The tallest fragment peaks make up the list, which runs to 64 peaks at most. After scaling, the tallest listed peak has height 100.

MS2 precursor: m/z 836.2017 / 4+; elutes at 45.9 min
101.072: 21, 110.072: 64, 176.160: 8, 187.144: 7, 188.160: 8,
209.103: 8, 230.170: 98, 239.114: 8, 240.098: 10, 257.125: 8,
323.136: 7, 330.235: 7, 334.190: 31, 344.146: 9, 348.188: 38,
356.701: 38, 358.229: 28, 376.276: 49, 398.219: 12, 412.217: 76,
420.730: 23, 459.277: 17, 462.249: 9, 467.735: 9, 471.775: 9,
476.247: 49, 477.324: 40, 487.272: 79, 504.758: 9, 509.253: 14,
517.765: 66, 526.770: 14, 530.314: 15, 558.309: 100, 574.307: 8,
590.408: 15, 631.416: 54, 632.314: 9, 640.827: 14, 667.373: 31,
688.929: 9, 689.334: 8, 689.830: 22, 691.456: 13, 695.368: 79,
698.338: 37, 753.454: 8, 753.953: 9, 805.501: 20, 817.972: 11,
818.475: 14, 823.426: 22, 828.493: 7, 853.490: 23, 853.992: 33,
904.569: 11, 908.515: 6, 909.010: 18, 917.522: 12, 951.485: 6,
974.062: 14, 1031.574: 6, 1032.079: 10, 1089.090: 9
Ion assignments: 101.072 imm(Q); 110.072 imm(H); 209.103 internal AH; 230.170 cleaved tag; 257.125 internal QQ; 330.235 a1+; 344.146 internal LDD; 348.188 b4++; 358.229 b1+; 376.276 y1+; 412.217 b5++; 459.277 a2+; 467.735 b6-NH3++; 476.247 b6++; 477.324 y2+; 487.272 b2+; 517.765 b7-H2O++; 526.770 b7++; 530.314 a3+; 558.309 b3+; 574.307 b8-H2O++; 590.408 y3+; 631.416 y7++; 632.314 b9-NH3++; 640.827 b9++; 667.373 a4+; 688.929 y8++; 689.334 b10-H2O++; 689.830 b10-NH3++; 691.456 y4+; 695.368 b4+; 698.338 b10++; 753.454 y9++; 753.953 y9++ iso1; 805.501 y5+; 817.972 y10++; 818.475 y10++ iso1; 823.426 b5+; 853.490 y11++; 853.992 y11++ iso1; 904.569 y6+; 908.515 y12-H2O++; 909.010 y12-NH3++; 917.522 y12++; 951.485 b6+; 974.062 y13++; 1031.574 y14++; 1032.079 y14++ iso1; 1089.090 y15++
Top hit: (+229.16)-QEAHQQTLDDLQAEEDK(+229.16)VNTLTK(+229.16)
Est. probability: 99%
Mods: a TMT 6/10/11-plex tag on the N-terminus, a TMT 6/10/11-plex tag on K17 and a TMT 6/10/11-plex tag on K23; Elemental formula: C134[13C]12H240N35[15N]3O50; Mass error: +1.7 ppm; Share of listed intensity explained: 87%; Backbone bonds with an ion: 22 of 22; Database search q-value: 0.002; Precursor neutral mass: 3340.778 Da; Termini: one end was not made by the enzyme; Residues whose order the peaks leave open: none

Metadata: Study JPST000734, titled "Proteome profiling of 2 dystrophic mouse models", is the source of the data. The origin of the sample is Mus musculus. The proteins were cleaved with trypsin. Instrument used: Q Exactive. Fragmentation used: HCD.